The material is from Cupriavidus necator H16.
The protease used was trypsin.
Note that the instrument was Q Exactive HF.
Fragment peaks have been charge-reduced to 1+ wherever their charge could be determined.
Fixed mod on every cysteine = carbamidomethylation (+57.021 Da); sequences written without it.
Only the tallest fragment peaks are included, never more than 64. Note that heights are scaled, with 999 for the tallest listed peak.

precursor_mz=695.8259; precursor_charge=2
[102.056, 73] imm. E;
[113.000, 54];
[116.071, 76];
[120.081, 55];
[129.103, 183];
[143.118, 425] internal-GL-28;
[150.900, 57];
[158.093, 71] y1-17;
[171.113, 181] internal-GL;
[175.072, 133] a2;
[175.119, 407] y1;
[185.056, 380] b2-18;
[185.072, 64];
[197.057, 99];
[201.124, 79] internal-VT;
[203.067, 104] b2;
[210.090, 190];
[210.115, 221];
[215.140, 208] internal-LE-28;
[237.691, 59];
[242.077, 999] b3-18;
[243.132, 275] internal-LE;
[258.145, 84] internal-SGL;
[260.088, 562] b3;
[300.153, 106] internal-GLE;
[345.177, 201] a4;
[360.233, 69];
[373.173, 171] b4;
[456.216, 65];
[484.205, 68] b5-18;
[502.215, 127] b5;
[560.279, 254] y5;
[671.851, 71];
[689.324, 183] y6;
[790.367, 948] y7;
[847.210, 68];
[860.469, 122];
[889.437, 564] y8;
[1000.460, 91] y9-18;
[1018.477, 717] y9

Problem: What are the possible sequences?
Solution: {"DSGLEVTEANAER": "secure, 99%"}

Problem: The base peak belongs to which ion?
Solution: It is b3-18 at m/z 242.077: the first 3 residues (DSG), charge 1+ after loss of water.

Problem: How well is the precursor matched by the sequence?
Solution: Calculation gives m/z 695.8259, hence an error of 0.0 ppm.

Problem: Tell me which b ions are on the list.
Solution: b2, b3, b4 and b5.